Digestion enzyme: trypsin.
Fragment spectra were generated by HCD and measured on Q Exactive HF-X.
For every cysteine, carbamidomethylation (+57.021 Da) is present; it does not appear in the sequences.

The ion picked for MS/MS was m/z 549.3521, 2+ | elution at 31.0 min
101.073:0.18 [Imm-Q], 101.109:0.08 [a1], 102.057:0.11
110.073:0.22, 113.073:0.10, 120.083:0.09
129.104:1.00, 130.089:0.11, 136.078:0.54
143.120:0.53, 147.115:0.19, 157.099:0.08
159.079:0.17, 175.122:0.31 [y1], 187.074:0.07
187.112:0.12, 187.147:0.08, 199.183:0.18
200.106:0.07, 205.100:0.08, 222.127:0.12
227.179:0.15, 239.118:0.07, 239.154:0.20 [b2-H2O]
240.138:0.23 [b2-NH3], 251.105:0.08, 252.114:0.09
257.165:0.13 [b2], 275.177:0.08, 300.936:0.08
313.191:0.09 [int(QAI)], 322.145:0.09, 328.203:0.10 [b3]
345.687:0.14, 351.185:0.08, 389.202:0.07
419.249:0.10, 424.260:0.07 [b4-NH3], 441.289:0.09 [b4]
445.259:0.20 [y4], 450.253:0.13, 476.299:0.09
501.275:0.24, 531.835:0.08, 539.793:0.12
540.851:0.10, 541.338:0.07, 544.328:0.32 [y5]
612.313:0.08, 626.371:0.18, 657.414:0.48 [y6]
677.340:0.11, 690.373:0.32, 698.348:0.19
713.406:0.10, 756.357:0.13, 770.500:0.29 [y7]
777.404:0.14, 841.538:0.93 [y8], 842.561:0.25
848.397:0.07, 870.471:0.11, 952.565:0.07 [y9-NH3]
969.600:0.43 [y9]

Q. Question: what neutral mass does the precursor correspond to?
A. M = (m/z − 1.00728) × 2 = 1096.690 Da.

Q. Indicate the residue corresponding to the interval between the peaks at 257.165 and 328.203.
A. Observed 71.038, residue mass 71.037, matched to alanine (A).

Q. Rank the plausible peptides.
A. KQAILVAAQR (0.99)

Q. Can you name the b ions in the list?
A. b2, b3 and b4.

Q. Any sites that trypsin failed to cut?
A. 1; cleavage was missed after K1.

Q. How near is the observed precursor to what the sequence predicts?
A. By calculation the m/z is 549.3431, which means an error of +16.4 ppm.